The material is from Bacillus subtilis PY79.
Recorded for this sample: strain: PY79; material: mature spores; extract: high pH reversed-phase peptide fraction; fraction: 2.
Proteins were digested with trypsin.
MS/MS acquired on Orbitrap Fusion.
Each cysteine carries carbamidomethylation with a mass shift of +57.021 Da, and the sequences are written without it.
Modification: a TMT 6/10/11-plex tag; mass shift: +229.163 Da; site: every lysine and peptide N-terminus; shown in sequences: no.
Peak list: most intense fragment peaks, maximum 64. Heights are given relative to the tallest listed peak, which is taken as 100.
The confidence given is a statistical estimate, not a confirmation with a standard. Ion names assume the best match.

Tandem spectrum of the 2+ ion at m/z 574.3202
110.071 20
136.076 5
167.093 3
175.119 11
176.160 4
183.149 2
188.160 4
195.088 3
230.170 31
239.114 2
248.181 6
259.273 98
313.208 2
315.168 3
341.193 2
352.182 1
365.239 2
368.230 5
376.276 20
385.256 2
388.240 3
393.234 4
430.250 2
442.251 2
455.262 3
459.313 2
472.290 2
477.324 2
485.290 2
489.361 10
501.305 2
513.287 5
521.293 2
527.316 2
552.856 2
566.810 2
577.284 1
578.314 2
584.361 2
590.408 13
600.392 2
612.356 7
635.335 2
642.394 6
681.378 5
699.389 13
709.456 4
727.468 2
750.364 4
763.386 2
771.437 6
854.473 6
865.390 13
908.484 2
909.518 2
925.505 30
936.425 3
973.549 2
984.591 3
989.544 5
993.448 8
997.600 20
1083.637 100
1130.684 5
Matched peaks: 175.119 y1+ +R | 385.256 y3+ +PI | 472.290 y4+ +S | 642.394 y6+ +AV | 771.437 y7+ +E | 577.284 b3+ +M(ox)EA | 763.386 b5+ +VS | 368.230 y3-NH3+ | 455.262 y4-NH3+ | 442.251 b2-CH4SO+ | 513.287 b3-CH4SO+ | 612.356 b4-CH4SO+ | 699.389 b5-CH4SO+ | 230.170 whole tag
Rank 1: M(ox)EAVSPIR
Confidence: very likely, 90%
Calculated mass: 1146.6270 Da | Matched intensity: 18% | Bonds covered: 6 of 7 | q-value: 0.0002 | Organism: Bacillus subtilis | Neutral mass: 1146.626 Da